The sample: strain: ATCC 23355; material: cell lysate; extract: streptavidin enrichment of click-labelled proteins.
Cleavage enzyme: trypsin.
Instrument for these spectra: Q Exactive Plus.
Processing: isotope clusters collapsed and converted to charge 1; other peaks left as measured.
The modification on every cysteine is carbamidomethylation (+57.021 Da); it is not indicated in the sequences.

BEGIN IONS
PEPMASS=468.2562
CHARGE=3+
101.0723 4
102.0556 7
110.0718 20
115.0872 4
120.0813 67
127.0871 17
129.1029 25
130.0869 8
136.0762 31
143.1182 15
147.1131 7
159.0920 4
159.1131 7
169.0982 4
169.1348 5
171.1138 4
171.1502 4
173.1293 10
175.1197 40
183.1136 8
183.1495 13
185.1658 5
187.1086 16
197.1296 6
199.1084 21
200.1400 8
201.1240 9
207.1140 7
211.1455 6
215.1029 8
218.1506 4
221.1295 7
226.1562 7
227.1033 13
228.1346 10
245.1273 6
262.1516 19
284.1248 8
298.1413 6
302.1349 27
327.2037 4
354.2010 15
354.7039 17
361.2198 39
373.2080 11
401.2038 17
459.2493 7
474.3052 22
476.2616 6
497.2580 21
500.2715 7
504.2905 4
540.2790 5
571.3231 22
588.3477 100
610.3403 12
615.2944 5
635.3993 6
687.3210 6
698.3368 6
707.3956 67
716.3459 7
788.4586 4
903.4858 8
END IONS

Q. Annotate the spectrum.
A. 159.1131 is a2, 169.0982 is b2-H2O, 175.1197 is y1, 187.1086 is b2, 245.1273 is y2-NH3, 262.1516 is y2, 284.1248 is b3-H2O, 302.1349 is b3, 327.2037 is VNL internal, 361.2198 is y3, 373.2080 is a4, 401.2038 is b4, 474.3052 is y4, 500.2715 is b5, 571.3231 is y5-NH3, 588.3477 is y5, 615.2944 is b6, 698.3368 is b7-H2O, 716.3459 is b7, 788.4586 is y7, 903.4858 is y8

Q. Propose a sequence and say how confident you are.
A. VSDVVDTVNLVSR
How sure: confident, 99%

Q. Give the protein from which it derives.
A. Gfo/Idh/MocA family oxidoreductase (HWQ14_13500, A0A7H8UFD8), residues 225 to 237.

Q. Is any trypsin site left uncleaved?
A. No missed sites.

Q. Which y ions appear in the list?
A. y1, y2, y3, y4, y5, y7 and y8.